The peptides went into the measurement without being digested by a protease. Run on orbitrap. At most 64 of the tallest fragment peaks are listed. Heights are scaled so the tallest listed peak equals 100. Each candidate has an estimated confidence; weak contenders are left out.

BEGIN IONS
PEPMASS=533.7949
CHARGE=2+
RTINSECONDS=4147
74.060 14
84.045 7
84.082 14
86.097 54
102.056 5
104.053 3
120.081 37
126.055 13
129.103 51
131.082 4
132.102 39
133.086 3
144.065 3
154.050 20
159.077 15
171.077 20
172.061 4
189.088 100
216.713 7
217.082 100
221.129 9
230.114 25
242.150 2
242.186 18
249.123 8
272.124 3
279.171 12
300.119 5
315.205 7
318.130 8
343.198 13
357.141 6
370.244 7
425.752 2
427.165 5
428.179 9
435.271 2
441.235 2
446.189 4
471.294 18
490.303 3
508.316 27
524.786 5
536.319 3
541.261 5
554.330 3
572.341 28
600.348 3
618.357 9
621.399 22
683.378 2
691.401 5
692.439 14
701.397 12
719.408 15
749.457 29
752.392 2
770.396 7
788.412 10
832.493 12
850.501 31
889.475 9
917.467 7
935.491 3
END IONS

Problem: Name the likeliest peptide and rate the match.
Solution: SETGALKTFI (firm, 99%)

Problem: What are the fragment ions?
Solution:
74.06  T immonium
84.05  E-H2O immonium
84.08  K-NH3 immonium
86.10  L/I immonium
102.06  E immonium
120.08  F immonium
131.08  internal TG-CO
132.10  y1
159.08  internal TG
189.09  a2
217.08  b2
221.13  internal TF-CO
230.11  internal TGA
242.15  internal GAL
242.19  internal LK
249.12  internal TF
279.17  y2
300.12  b3-H2O
318.13  b3
343.20  internal TGAL
357.14  b4-H2O
370.24  internal GALK
425.75  y8++
428.18  b5-H2O
446.19  b5
490.30  y4-H2O
508.32  y4
524.79  precursor-H2O++
541.26  b6-H2O
621.40  y5
692.44  y6
749.46  y7
788.41  b8
832.49  y8-H2O
850.50  y8
917.47  b9-H2O
935.49  b9